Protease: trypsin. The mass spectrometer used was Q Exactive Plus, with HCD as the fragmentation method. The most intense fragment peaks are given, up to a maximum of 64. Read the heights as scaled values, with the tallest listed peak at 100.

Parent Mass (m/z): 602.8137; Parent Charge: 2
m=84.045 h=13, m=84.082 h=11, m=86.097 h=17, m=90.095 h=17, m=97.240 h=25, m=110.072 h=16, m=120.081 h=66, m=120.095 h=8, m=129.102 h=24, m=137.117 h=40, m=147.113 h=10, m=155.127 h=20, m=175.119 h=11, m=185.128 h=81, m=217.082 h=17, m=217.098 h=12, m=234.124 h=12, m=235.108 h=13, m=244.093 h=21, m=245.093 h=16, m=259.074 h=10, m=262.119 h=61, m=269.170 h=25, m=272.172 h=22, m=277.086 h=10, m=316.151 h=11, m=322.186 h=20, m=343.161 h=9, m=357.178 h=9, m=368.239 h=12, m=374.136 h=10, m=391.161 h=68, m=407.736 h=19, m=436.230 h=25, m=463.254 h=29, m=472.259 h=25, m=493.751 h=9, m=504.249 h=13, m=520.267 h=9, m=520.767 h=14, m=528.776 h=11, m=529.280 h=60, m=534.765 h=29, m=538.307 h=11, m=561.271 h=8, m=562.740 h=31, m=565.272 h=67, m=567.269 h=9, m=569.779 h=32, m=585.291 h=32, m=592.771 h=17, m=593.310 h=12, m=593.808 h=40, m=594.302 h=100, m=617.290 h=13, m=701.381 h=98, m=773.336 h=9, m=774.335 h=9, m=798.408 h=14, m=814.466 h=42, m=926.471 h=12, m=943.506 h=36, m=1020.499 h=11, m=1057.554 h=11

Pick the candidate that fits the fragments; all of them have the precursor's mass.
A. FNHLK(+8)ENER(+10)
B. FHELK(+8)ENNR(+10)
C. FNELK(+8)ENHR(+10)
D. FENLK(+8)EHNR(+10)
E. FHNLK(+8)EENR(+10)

Answer: C
How many b and y ions match? 7 for A, 4 for B, 15 for C, 11 for D and 4 for E.

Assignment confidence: secure, 99%
Annotation: 185.128: y1, 322.186: y2, 436.230: y3, 565.272: y4, 701.381: y5, 814.466: y6, 407.736: y6++, 943.506: y7, 472.259: y7++, 1057.554: y8, 529.280: y8++, 262.119: b2, 391.161: b3, 504.249: b4, 1020.499: b8, 463.254: y7-H2O++, 520.767: y8-NH3++, 245.093: b2-NH3, 374.136: b3-NH3, 234.124: a2, 593.808: prec-H2O++, 594.302: prec-NH3++, 244.093: int(NE), 357.178: int(NEL), 84.045: imm(E-H2O), 86.097: imm(L/I), 110.072: imm(H), 120.081: imm(F)